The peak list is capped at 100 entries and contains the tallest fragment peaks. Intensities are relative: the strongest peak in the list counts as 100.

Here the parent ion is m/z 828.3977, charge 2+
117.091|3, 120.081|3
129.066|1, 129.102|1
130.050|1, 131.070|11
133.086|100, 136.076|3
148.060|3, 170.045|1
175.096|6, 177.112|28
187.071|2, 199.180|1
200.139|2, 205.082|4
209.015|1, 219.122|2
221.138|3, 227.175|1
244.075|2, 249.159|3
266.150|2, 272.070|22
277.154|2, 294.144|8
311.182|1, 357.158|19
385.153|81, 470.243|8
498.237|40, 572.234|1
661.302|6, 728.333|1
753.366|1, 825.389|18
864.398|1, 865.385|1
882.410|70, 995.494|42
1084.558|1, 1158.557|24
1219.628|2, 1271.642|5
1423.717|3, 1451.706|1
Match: [Gln->pyro-Glu]-QC[Carbamidomethyl]ILYLGPRYGFGE
Assignment confidence: 0.99
Runners-up: n/a
Modified residues: cyclisation to pyroglutamate on the N-terminus and carbamidomethylation on C2
Chemical formula: C77H110N18O21S
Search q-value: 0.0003
Measured neutral mass: 1654.781 Da
Order not fixed by the main ion series: Q1-C2, Y10-F12
Annotation: b3 (385.153), y8 (882.410), y9 (995.494), b4 (498.237), y10 (1158.557), b2 (272.070), a3 (357.158), y7 (825.389), a4 (470.243), b5 (661.302), y11 (1271.642), y2 (205.082), immonium Y (136.076), immonium F (120.081), int LY-CO (249.159), y1 (148.060), a12 (1423.717), int LY (277.154), y2-H2O (187.071), a2 (244.075), y8-H2O (864.398), b12 (1451.706), int IL-CO (199.180), y1-H2O (130.050), b9 (1084.558), y8-NH3 (865.385), y6 (728.333), int IL (227.175), int GPR (311.182), y5 (572.234)

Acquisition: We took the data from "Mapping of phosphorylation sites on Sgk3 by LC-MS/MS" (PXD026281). Sample origin: Homo sapiens. Recorded for this sample: strain: HEK 293T cells (expression host); material: purified recombinant Sgk3 protein; extract: GluC digest. The protease used was Glu-C. Mass spectrometer used: Q Exactive. Peaks come from MaxQuant's processed lists, in which most multiply charged fragments are given as 1+.